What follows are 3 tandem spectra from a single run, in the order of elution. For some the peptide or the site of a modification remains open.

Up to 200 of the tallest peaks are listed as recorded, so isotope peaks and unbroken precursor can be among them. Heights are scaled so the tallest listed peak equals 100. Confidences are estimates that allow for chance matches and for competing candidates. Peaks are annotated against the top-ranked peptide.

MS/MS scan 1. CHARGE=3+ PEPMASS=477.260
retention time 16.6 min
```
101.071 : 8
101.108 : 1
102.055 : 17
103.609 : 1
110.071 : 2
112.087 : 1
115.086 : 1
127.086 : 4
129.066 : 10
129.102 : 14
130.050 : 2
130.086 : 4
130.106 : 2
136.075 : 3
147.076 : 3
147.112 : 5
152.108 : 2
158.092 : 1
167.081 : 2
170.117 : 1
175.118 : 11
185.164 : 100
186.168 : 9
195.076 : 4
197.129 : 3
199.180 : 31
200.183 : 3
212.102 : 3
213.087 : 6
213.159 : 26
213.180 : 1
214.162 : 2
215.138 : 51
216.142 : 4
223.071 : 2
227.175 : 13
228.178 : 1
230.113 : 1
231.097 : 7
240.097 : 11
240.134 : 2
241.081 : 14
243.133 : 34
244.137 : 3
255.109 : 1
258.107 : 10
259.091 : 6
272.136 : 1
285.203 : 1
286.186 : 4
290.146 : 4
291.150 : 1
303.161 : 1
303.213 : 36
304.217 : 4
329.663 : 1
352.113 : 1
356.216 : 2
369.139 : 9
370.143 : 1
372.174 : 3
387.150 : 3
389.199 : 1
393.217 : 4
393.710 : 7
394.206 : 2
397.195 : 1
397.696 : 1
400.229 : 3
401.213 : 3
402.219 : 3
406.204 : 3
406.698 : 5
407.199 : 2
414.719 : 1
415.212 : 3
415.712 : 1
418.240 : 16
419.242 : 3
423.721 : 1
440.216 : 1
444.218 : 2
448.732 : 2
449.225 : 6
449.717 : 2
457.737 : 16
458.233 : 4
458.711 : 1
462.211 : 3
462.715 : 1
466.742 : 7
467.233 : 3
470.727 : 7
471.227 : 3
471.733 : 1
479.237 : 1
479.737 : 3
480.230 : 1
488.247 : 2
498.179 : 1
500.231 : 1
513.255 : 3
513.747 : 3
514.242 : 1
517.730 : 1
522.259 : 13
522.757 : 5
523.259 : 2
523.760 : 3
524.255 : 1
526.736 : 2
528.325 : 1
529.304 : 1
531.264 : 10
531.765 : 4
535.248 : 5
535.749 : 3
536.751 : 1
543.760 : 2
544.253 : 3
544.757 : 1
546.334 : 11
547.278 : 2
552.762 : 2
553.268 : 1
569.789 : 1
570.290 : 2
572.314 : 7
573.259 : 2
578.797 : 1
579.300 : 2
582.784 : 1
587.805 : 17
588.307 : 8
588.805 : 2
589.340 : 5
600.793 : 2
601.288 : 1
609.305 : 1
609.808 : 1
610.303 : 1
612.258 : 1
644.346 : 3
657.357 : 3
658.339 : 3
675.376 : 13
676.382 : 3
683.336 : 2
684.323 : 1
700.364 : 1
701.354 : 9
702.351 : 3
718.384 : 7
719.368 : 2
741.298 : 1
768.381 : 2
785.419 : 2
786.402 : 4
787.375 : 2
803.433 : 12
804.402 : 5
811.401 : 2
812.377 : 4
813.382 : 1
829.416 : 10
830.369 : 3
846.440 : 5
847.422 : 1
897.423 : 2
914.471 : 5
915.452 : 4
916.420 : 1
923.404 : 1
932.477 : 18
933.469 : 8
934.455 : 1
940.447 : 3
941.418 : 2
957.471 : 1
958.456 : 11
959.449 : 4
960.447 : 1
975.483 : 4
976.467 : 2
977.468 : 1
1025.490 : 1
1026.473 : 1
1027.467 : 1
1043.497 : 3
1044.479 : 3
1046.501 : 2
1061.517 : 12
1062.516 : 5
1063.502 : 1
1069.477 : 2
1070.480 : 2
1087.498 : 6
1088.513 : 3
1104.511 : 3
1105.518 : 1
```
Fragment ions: no assignments
Shortlist: no reliable match

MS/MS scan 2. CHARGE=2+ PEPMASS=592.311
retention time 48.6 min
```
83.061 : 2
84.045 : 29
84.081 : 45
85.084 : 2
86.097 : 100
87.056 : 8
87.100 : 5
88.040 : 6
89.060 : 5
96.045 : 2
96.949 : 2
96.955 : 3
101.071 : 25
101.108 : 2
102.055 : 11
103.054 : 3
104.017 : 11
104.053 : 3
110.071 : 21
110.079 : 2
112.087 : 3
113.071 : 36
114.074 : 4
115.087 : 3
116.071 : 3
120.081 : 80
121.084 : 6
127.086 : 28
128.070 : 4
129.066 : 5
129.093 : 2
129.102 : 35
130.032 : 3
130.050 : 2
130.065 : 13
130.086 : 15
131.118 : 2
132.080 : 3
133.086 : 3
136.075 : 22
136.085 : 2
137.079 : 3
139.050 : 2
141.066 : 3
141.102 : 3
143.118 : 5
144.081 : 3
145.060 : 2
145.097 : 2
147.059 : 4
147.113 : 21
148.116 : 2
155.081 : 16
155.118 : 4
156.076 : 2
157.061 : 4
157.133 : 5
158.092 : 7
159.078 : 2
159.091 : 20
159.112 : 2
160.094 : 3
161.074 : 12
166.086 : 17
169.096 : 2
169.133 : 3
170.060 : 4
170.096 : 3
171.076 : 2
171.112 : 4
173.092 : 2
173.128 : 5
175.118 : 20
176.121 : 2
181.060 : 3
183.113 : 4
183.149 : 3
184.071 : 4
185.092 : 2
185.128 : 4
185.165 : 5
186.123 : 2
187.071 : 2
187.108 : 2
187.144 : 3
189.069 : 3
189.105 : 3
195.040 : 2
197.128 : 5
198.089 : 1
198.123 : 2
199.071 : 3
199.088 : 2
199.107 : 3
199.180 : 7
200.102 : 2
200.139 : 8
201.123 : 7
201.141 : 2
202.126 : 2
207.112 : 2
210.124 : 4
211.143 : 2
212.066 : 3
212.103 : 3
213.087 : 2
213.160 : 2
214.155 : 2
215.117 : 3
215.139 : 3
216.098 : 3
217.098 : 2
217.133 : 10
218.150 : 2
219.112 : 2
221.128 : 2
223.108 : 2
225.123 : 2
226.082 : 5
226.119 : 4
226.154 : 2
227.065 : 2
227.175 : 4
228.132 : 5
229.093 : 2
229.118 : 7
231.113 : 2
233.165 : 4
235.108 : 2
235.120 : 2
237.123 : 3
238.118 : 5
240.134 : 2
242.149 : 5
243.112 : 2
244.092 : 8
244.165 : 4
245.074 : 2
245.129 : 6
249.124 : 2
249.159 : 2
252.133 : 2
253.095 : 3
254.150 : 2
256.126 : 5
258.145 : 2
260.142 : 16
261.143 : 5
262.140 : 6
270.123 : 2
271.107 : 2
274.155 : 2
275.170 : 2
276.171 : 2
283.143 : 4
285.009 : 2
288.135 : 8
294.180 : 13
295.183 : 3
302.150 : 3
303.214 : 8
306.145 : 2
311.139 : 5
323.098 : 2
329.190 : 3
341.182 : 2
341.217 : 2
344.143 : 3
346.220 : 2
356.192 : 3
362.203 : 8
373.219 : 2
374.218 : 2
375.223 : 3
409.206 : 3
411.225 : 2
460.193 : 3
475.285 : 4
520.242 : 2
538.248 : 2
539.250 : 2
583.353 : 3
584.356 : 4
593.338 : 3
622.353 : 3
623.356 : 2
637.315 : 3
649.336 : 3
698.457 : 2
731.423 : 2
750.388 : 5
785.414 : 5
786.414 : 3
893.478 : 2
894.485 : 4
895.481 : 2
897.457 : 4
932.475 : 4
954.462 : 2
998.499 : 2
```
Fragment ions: 84.081 imm(K-NH3), 85.084 imm(K-NH3) iso1, 86.097 imm(L/I), 87.100 imm(L/I) iso1, 101.108 imm(K), 120.081 imm(F), 121.084 imm(F) iso1, 127.086 a2+, 129.102 y1-H2O+, 130.086 y1-NH3+, 136.075 imm(Y), 137.079 imm(Y) iso1, 147.113 y1+, 148.116 y1+ iso1, 155.081 b2+, 198.089 int SGA-H2O, 200.139 y2-H2O+, 201.123 y2-NH3+, 201.141 y2-H2O+ iso1, 202.126 y2-NH3+ iso1, 216.098 int SGA, 218.150 y2+, 252.133 b3+, 258.145 y3-NH3+, 275.170 y3+, 302.150 int GPF, 362.203 y4+, 475.285 y5+, 622.353 y6+, 623.356 y6+ iso1, 785.414 y7+, 786.414 y7+ iso1, 932.475 y8+
Shortlist:
#1 PGPFYFISGAK: 0.90
Mods: none
Molecular formula: C59H82N12O14

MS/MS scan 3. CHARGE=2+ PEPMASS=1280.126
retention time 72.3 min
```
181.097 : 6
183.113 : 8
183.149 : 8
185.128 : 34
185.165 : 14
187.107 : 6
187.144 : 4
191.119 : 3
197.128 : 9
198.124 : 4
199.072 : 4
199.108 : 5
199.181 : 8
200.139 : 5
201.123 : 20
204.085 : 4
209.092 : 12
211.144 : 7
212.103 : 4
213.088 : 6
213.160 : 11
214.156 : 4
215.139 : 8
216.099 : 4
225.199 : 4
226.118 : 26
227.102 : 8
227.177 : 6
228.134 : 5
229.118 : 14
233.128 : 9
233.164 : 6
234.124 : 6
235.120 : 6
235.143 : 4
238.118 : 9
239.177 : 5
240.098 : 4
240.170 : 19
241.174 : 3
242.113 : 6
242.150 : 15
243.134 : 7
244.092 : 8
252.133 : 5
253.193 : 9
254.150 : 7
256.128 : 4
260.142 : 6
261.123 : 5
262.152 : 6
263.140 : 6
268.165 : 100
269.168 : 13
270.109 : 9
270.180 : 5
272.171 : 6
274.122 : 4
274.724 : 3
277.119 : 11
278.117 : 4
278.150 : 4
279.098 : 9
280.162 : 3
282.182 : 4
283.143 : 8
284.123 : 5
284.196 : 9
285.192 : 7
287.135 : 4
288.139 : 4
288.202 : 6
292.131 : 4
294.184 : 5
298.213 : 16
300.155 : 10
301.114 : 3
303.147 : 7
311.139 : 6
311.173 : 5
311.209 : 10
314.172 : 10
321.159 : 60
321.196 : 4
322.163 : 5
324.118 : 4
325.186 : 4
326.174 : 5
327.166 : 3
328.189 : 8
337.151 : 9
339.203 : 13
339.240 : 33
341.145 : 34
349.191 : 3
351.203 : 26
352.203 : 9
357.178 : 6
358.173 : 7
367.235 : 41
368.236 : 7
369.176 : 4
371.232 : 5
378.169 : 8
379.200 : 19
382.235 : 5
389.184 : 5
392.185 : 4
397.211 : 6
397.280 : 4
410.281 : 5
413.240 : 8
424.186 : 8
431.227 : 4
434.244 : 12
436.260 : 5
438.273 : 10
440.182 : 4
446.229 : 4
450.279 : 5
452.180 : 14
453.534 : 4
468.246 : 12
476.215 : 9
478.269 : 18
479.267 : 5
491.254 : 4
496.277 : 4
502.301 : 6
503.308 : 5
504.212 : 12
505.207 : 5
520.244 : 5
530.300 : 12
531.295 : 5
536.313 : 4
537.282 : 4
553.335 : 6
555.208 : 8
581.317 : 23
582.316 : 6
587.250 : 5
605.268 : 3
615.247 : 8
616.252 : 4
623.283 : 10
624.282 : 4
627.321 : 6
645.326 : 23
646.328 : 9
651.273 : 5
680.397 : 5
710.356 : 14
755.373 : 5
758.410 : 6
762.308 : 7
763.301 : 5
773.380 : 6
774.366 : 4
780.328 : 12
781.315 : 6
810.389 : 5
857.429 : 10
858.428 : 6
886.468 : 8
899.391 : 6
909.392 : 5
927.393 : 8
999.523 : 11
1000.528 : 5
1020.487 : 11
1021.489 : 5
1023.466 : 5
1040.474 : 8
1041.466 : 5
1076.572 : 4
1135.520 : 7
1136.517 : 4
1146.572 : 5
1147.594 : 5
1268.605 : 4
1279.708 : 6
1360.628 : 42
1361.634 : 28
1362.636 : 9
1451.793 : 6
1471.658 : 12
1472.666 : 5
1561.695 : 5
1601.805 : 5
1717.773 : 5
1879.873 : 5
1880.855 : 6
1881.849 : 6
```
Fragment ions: 185.128 b2+, 268.165 int PGL, 269.168 int PGL iso1, 270.180 int GLV, 284.123 int EPG, 303.147 y2-H2O+, 314.172 b3+, 321.159 y2+, 322.163 y2+ iso1, 339.203 int IQP, 341.145 int PQD, 357.178 int DIQ, 367.235 int PGLV, 368.236 int PGLV iso1, 378.169 int VYD, 392.185 int YDI, 397.211 int LEPG, 424.186 int FEF, 434.244 y3+, 440.182 int YFE, 468.246 b5+, 491.254 int LVYD, 504.212 int PQDY, 520.244 int YDIQ, 530.300 int PGLVY, 555.208 int DYFE, 581.317 y4+, 582.316 y4+ iso1, 587.250 int YFEF, 645.326 int PGLVYD, 646.328 int PGLVYD iso1, 680.397 b7+, 710.356 y5+, 857.429 y6+, 858.428 y6+ iso1, 1020.487 y7+, 1021.489 y7+ iso1, 1135.520 y8+, 1136.517 y8+ iso1, 1360.628 y10+, 1361.634 y10+ iso1, 1362.636 y10+ iso2, 1471.658 y11-NH3+, 1472.666 y11-NH3+ iso1, 1879.873 y14+
Shortlist:
#1 ALEPGLVYDIQPQDYFEFLC(pam)K: 0.75

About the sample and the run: For digestion, trypsin was used. How were the ions fragmented? By HCD.